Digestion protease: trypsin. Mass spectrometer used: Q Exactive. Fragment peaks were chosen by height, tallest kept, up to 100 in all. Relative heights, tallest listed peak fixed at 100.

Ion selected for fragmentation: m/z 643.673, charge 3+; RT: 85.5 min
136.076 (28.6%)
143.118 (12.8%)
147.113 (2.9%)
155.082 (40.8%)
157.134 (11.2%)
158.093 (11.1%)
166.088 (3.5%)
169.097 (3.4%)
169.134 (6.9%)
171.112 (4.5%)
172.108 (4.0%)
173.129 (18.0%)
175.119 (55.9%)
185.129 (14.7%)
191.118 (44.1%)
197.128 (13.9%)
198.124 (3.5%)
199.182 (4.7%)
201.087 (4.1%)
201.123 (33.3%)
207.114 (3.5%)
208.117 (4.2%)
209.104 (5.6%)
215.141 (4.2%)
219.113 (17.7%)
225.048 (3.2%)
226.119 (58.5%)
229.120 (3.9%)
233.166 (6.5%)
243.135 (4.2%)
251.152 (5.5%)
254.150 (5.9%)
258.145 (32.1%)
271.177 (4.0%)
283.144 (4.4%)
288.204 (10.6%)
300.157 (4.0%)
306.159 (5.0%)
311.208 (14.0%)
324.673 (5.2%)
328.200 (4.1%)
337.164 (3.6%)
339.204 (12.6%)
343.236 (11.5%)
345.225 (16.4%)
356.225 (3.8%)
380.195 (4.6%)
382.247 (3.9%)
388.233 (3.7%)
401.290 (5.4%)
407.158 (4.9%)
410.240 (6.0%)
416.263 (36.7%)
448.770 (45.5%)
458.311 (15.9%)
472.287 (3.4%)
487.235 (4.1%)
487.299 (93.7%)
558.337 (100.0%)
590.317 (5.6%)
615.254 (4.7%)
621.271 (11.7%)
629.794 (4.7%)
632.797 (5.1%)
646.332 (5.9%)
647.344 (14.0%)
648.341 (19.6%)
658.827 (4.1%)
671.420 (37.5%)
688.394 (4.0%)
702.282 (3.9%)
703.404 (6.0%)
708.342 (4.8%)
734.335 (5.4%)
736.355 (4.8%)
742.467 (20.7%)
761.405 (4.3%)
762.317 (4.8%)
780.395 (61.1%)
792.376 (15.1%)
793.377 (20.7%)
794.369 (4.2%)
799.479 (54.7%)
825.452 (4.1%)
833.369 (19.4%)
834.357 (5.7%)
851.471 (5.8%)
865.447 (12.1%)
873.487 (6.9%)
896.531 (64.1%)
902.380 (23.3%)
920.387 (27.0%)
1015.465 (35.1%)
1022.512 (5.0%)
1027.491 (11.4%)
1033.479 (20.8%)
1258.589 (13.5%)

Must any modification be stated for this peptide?
Negative.

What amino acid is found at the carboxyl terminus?
R = arginine.

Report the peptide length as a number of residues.
It has 19 residues.

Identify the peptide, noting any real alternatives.
AFYDQHASIPGALAAAGLR, probability 0.99

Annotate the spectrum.
175.119 y1; 288.204 y2; 345.225 y3; 416.263 y4; 487.299 y5; 558.337 y6; 671.420 y7; 799.479 y9; 896.531 y10; 448.770 y10^2; 219.113 b2; 762.317 b6; 833.369 b7; 920.387 b8; 1033.479 b9; 1258.589 b12; 629.794 b12^2; 158.093 y1-NH3; 271.177 y2-NH3; 328.200 y3-NH3; 902.380 b8-H2O; 1015.465 b9-H2O; 191.118 a2; 143.118 int. GL-CO; 155.082 int. PG; 157.134 int. AL-CO; 171.112 int. GL; 173.129 int. SI-CO; 185.129 int. AL; 201.123 int. SI; 209.104 int. HA; 226.119 int. PGA; 337.164 int. QHA; 339.204 int. IPGA; 407.158 int. YDQ; 410.240 int. PGALA; 136.076 immonium Y